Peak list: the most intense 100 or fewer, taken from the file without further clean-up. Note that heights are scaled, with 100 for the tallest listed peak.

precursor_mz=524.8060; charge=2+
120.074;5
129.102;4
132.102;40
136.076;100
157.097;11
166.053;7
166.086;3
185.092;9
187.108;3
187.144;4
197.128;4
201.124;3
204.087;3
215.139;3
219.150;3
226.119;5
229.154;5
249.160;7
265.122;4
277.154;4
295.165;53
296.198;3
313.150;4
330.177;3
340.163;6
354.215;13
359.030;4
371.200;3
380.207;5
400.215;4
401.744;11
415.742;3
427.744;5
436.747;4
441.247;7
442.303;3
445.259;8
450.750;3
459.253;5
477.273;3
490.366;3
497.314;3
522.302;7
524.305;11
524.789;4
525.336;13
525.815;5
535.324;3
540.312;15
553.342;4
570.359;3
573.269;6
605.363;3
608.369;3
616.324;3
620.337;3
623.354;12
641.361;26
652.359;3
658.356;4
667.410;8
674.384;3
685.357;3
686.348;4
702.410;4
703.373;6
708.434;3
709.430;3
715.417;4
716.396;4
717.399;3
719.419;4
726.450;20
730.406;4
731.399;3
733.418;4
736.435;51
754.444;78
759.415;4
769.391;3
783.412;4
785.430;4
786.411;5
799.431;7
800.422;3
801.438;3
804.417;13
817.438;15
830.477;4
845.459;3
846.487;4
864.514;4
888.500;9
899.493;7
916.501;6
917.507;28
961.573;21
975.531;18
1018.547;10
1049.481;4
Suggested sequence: SPQKVTLYL, secure
Modified residues: none
Chemical formula: C49H81N11O14
Calculated monoisotopic mass: 1047.5964 Da
Matched intensity: 61%
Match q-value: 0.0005
Observed mass: 1047.597 Da
Stretches of unproven order: none
Peak annotations:
mz,ion
132.102,y1
136.076,immonium Y
157.097,a2
185.092,b2
187.144,int(TL-CO)
197.128,int(TL-H2O)
201.124,int(VT)
215.139,int(TL)
226.119,int(PQ)
277.154,y2-H2O
295.165,y2
313.150,b3
354.215,int(PQK)
441.247,b4
442.303,int(KVTL)
459.253,b8²⁺
477.273,int(VTLY)
522.302,b5-H2O
540.312,b5
608.369,y5
623.354,b6-H2O
641.361,b6
667.410,int(PQKVTL)
726.450,a7
736.435,b7-H2O
754.444,b7
864.514,y7
899.493,b8-H2O
917.507,b8
961.573,y8

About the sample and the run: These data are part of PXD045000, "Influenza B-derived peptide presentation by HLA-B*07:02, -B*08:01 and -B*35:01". Species: Homo sapiens. The peptides were analyzed without enzymatic digestion. Run on Q Exactive.